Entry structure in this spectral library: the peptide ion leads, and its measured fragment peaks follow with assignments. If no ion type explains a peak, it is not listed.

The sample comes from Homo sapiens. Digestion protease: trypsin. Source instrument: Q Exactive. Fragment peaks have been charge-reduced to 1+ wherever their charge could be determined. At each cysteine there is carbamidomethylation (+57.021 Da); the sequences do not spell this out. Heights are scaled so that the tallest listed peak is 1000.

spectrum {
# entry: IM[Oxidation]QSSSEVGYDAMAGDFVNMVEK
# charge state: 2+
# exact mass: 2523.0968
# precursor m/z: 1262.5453
(375.2218,187) [y3]|(389.1858,227) [b3]|(476.2177,387) [b4]|(545.2393,271) [b5-H2O]|(563.2505,174) [b5]|(620.3066,830) [y5]
(632.2718,252) [b6-H2O]|(650.2855,183) [b6]|(719.3784,397) [y6]|(761.3102,304) [b7-H2O]|(779.3191,706) [b7]|(860.3784,256) [b8-H2O]
(866.4428,292) [y7]|(878.3902,1000) [b8]|(1038.4923,557) [y9]
}
Chance of being right: 0.99